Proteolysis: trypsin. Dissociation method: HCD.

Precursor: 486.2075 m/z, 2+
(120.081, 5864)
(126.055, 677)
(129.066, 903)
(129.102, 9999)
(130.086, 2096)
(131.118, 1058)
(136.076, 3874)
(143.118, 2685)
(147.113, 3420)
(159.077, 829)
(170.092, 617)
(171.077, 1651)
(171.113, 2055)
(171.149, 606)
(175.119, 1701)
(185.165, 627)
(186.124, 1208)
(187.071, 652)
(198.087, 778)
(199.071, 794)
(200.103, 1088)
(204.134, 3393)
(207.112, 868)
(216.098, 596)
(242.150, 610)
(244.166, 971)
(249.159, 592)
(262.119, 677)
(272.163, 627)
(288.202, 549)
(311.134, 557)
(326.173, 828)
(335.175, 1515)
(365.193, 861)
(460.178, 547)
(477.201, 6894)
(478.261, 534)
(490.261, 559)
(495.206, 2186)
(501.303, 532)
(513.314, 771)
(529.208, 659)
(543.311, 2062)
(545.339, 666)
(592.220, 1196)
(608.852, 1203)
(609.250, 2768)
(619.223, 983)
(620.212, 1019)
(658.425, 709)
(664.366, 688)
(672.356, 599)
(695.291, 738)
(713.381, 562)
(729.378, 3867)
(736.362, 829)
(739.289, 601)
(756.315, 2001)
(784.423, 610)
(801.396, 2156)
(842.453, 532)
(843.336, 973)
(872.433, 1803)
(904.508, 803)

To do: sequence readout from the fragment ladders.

A precursor at m/z 486.2075 with charge 2+ means a neutral mass of 970.400 Da.

y series, reading in from the C-terminus, initial value water plus a proton (19.018):
y1 147.113: +128.095 = K
y2 204.134: +57.021 = G
y3 335.175: +131.041 = M
y4 495.206: +160.031 = C(+57.02)
y5 609.250: +114.044 = N
y6 756.315: +147.065 = F
End of the y ladder to MH+: 215.09 = possibly N + T, or Q + S (order not shown)

Sequence with mass gaps: <215.09>FNC(cam)MGK.

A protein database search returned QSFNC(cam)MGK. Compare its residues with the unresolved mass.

215.09: QS, 215.091 by calculation
The whole peptide comes to 970.400 Da, against 970.400 measured.

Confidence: 99%
Marked peaks:
- y1+, 147.113
- y2+, 204.134
- y3+, 335.175
- y4+, 495.206
- y5+, 609.250
- y6+, 756.315
- b2+, 216.098
- y1-H2O+, 129.102
- y1-NH3+, 130.086
- y2-H2O+, 186.124
- y5-NH3+, 592.220
- y6-NH3+, 739.289
- b2-H2O+, 198.087
- b2-NH3+, 199.071
- b4-NH3+, 460.178
- b5-H2O+, 619.223
- b5-NH3+, 620.212
- imm. F, 120.081